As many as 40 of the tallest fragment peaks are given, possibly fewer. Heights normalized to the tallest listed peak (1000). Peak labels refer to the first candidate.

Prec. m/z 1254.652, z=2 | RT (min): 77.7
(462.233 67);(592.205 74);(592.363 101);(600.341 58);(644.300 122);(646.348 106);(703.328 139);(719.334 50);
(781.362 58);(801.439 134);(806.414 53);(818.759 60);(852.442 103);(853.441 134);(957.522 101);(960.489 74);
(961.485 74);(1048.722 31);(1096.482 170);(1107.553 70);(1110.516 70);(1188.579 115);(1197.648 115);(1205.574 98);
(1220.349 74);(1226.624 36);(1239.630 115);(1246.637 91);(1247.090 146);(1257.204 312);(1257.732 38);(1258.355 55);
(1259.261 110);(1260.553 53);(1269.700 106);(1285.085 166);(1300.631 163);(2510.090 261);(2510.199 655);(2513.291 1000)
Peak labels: 462.233 = y4, 719.334 = y7, 960.489 = y10, 1107.553 = y11, 957.522 = b9, 644.300 = y6-H2O, 961.485 = y10 M+1
First choice: DVAISRPFAPAYIFLGAGAENSNK
Confidence: 60%
Neutral mass: 2507.289 Da

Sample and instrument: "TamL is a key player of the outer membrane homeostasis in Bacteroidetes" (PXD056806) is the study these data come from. Taxon: Flavobacterium johnsoniae. Protease used: trypsin. Run on timsTOF Pro.